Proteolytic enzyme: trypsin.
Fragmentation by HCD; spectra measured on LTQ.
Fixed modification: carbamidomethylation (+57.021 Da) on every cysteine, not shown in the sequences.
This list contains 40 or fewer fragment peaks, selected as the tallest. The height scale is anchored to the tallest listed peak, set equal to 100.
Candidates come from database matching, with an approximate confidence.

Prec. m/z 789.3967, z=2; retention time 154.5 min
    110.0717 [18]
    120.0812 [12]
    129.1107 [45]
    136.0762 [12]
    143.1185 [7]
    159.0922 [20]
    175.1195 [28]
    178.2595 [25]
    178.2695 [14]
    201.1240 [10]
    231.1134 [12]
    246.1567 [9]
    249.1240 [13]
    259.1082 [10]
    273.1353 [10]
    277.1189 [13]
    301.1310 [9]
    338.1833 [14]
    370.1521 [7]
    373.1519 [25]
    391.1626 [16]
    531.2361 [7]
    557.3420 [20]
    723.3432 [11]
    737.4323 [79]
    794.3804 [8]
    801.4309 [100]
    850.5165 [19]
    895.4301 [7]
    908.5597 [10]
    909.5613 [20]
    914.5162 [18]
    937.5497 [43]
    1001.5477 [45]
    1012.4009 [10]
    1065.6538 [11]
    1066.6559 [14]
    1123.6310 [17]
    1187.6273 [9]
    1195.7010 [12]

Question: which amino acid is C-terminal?
Arginine (R)

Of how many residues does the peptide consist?
It contains 13 residues.

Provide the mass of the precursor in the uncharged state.
1576.779 Da, the result of (m/z minus 1.00728) times 2.

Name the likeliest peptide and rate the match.
EFNWSLPM[Oxidation]PTIAR (99%)

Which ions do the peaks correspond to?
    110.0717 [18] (unknown)
    120.0812 [12] (imm. F)
    129.1107 [45] (unknown)
    136.0762 [12] (unknown)
    143.1185 [7] (unknown)
    159.0922 [20] (imm. W)
    175.1195 [28] (y1)
    178.2595 [25] (unknown)
    178.2695 [14] (unknown)
    201.1240 [10] (internal SL)
    231.1134 [12] (unknown)
    246.1567 [9] (y2)
    249.1240 [13] (a2)
    259.1082 [10] (b2-H2O)
    273.1353 [10] (internal NW-CO)
    277.1189 [13] (b2)
    301.1310 [9] (internal NW)
    338.1833 [14] (unknown)
    370.1521 [7] (unknown)
    373.1519 [25] (b3-H2O)
    391.1626 [16] (b3)
    531.2361 [7] (unknown)
    557.3420 [20] (y5)
    723.3432 [11] (unknown)
    737.4323 [79] (y7-CH4SO)
    794.3804 [8] (unknown)
    801.4309 [100] (y7)
    850.5165 [19] (y8-CH4SO)
    895.4301 [7] (unknown)
    908.5597 [10] (unknown)
    909.5613 [20] (unknown)
    914.5162 [18] (y8)
    937.5497 [43] (y9-CH4SO)
    1001.5477 [45] (y9)
    1012.4009 [10] (unknown)
    1065.6538 [11] (unknown)
    1066.6559 [14] (unknown)
    1123.6310 [17] (y10-CH4SO)
    1187.6273 [9] (y10)
    1195.7010 [12] (unknown)